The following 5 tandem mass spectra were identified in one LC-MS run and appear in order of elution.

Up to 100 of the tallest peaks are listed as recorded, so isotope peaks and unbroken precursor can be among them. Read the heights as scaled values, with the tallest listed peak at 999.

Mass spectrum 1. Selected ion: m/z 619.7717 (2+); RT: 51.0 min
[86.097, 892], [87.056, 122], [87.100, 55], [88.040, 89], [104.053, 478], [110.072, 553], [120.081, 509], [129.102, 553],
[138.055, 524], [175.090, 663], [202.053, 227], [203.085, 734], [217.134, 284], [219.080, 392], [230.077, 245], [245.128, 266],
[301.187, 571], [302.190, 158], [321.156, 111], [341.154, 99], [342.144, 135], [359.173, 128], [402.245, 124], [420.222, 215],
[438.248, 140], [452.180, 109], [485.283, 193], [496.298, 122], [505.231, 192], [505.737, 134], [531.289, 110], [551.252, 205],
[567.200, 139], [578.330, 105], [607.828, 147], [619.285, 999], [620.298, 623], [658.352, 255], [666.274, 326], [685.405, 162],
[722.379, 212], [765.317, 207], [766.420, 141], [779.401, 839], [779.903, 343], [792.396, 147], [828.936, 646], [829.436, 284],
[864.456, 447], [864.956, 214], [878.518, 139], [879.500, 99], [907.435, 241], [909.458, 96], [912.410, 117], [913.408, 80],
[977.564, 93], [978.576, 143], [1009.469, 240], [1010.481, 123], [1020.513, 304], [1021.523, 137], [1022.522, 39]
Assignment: NDPFVVDCSDK (0.90)
Modified residues: none
Formula: C52H79N13O20S
Assignments:
y4 452.180
y5 +D 567.200
y6 +V 666.274
y8 +FV 912.410
y9 +P 1009.469
y9++ 505.231
b2 +ND 230.077
y1-H2O 129.102
a1 87.056
imm. D 88.040
imm. F 120.081
y9++ isotope 505.737
y8 isotope 913.408
y9 isotope 1010.481

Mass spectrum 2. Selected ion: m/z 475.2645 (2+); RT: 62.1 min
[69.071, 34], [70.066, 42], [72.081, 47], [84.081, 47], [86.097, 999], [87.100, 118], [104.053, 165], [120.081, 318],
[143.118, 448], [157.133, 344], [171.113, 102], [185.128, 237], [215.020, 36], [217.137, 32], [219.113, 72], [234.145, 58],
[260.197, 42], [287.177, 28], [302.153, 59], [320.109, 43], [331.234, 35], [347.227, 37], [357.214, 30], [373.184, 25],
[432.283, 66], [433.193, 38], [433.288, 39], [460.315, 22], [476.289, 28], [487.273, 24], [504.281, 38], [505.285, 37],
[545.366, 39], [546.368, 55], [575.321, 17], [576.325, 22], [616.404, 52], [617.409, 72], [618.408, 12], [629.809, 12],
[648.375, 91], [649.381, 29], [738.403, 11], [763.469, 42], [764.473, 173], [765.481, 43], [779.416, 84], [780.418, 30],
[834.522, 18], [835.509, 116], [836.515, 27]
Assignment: GIMGMLISK (0.99)
Modified residues: none
Formula: C41H76N10O11S2
Assignments:
y2 +SK 234.145
y3 +I 347.227
y4 +L 460.315
y6 +GM 648.375
y7 +M 779.416
b2 +GI 171.113
b3 +M 302.153
y5-H2O++ 287.177
a2 143.118
MGM internal 320.109
IMGM internal 433.193
imm. K-NH3 84.081
imm. L/I 86.097
imm. M 104.053
imm. L/I isotope 87.100
y6 isotope 649.381
y7 isotope 780.418
Further peaks fit a co-eluting peptide: IAFAITAIK (2+), giving b2 185.128, y2 260.197, y3 331.234, y4 432.283, y5 545.366, y6 616.404, y7 763.469

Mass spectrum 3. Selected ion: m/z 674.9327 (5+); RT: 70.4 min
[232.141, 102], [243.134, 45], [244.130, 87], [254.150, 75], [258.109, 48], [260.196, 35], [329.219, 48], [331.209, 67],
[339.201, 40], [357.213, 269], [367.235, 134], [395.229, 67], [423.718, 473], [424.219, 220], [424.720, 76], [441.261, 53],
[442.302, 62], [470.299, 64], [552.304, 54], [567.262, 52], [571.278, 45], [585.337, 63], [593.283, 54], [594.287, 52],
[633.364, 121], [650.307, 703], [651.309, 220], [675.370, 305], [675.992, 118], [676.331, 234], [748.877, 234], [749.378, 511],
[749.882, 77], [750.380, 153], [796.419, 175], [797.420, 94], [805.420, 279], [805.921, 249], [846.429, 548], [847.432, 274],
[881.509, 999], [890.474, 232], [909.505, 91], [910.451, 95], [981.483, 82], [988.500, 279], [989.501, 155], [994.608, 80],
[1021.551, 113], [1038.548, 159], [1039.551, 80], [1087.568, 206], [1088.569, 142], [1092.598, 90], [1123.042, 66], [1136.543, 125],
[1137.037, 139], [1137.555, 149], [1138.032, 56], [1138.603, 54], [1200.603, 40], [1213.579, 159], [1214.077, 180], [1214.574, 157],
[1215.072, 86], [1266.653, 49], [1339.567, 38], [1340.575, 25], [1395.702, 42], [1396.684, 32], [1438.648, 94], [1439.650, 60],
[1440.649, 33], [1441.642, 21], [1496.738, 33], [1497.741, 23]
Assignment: GM(ox)ACVGRTTECTIVPANHFGPIPGVPVGTMWR (0.90)
Modified residues: oxidation on M2
Formula: C147H232N42O41S4
Assignments:
y4 593.283
y5 +G 650.307
y6 +V 749.378
y7 +P 846.429
y7++ 423.718
b13 1339.567
b14 +V 1438.648
b22++ 1136.543
b24++ +PG 1213.579
y14-NH3++ 748.877
PGV internal 254.150
IPGV internal 367.235
y7++ isotope 424.219
y7++ 2nd isotope 424.720
y5 isotope 651.309
y6 isotope 750.380
y7 isotope 847.432
b22++ isotope 1137.037
b24++ isotope 1214.077
b24++ 2nd isotope 1214.574
b24++ 3rd isotope 1215.072
b13 isotope 1340.575
b14 isotope 1439.650
b14 2nd isotope 1440.649
b14 3rd isotope 1441.642

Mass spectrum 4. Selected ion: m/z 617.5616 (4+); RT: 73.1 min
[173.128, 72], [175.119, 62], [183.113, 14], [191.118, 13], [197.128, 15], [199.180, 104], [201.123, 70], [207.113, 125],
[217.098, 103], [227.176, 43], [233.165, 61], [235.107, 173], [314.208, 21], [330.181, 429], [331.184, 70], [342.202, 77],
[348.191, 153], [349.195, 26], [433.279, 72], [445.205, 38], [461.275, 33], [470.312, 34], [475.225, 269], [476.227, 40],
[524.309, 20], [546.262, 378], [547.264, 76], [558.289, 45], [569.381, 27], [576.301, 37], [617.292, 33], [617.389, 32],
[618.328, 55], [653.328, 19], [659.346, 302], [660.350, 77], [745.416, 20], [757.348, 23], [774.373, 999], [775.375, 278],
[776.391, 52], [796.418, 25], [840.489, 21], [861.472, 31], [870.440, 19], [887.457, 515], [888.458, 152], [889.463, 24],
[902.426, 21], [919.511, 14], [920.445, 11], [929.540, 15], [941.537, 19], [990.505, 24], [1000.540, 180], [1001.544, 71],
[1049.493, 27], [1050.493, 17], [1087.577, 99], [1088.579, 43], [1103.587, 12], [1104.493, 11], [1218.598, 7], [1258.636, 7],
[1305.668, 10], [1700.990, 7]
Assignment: FLSRDVDSEISDLETEIENKK (0.90)
Modified residues: none
Formula: C105H171N27O41
Assignments:
y7 861.472
y8 +E 990.505
y9 +L 1103.587
y10 +D 1218.598
y11 +S 1305.668
y11++ 653.328
b3 +FLS 348.191
b8 920.445
b9 +E 1049.493
b20+++ 774.373
b3-H2O 330.181
b8-H2O 902.426
a2 233.165
b3-H2O isotope 331.184
b3 isotope 349.195
b9 isotope 1050.493
Further peaks fit a co-eluting peptide: FSLIDLAGNER (2+), giving y1 175.119, b2 235.107, b4 461.275, y4 475.225, y5 546.262, b5 576.301, y6 659.346, y8 887.457, y9 1000.540, y10 1087.577

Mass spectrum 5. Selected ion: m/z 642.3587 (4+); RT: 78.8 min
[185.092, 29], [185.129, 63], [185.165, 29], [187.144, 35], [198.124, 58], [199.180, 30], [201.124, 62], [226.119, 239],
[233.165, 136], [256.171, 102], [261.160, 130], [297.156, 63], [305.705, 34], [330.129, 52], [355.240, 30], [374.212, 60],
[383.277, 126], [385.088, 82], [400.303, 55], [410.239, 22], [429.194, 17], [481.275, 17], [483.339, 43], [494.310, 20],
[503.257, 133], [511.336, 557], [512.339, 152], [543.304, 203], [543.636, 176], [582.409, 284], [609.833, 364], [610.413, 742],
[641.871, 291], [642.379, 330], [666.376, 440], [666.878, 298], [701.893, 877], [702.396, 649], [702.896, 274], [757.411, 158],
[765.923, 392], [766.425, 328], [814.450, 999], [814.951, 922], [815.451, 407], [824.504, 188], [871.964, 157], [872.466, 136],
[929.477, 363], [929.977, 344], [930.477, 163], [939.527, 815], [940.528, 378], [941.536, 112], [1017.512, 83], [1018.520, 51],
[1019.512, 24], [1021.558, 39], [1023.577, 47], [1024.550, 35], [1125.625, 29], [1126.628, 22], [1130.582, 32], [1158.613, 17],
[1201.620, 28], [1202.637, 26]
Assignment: RLLQVVDDPQALAIFLRDEQAR (0.99)
Modified residues: none
Formula: C113H188N34O34
Assignments:
y3 +QAR 374.212
y4 +E 503.257
y10++ 609.833
y11++ +L 666.376
y12++ +A 701.893
y13++ +Q 765.923
y14++ +P 814.450
y14+++ 543.304
y15++ +D 871.964
y16++ +D 929.477
b3 +RLL 383.277
b4 +Q 511.336
b4++ 256.171
b5++ +V 305.705
b6++ +V 355.240
b7 +D 824.504
b8 +D 939.527
y8-NH3 1017.512
y13-NH3++ 757.411
b4-NH3 494.310
b18-H2O++ 1023.577
a4 483.339
AL internal 185.129
PQ-CO internal 198.124
PQ internal 226.119
IF-CO internal 233.165
IF internal 261.160
PQA internal 297.156
VDD internal 330.129
PQAL internal 410.239
PQALA internal 481.275
b4 isotope 512.339
y14+++ isotope 543.636
y11++ isotope 666.878
y12++ isotope 702.396
y12++ 2nd isotope 702.896
y13++ isotope 766.425
y14++ isotope 814.951
y14++ 2nd isotope 815.451
y15++ isotope 872.466
y16++ isotope 929.977
y16++ 2nd isotope 930.477
b8 isotope 940.528
b8 2nd isotope 941.536
y8-NH3 isotope 1018.520

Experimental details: Species: Mus musculus. Recorded for this sample: material: nuclear extract; extract: GFP-trap immunoprecipitate. Protein digestion was performed with trypsin. Instrument: Q Exactive HF-X; fragmentation: HCD.